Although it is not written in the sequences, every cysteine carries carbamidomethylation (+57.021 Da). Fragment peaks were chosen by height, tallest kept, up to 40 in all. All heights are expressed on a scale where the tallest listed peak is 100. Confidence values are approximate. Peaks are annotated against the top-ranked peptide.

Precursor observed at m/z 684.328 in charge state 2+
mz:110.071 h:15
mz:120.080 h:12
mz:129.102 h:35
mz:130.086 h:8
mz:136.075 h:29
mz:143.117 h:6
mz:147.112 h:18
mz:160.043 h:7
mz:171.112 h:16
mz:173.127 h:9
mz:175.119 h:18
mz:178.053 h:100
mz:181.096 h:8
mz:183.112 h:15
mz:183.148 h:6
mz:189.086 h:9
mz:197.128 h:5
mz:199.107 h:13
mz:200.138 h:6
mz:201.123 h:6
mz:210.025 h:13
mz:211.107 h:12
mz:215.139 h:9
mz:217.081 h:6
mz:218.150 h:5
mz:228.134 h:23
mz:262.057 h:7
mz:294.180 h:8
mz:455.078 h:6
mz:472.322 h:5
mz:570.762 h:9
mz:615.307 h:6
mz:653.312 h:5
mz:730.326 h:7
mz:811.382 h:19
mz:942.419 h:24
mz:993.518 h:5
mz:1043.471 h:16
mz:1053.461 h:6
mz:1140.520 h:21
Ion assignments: y1 at 147.112 | y2 at 294.180 | y5 at 653.312 | y7 at 811.382 | y8 at 942.419 | y9 at 1043.471 | y10 at 1140.520 | y10++ at 570.762 | b2 at 228.134 | y1-H2O at 129.102 | y1-NH3 at 130.086 | b2-NH3 at 211.107 | a2 at 200.138 | F immonium at 120.080
Peptide call: LNPTMGTTEEFK (prob. 99%)
PTMs: none
Chemical formula: C59H94N14O21S
Calculated mass: 1366.6439 Da
Intensity explained: 39%
Backbone bonds with an ion: 7 of 11
Measured neutral mass: 1366.641 Da

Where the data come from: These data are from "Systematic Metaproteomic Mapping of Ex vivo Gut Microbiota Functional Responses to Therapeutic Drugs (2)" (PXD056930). The sample: organism: human gut metagenome; material: feces (ex vivo cultured gut microbiota). Digest: trypsin. Instrument = Orbitrap Exploris 480; fragmentation = HCD.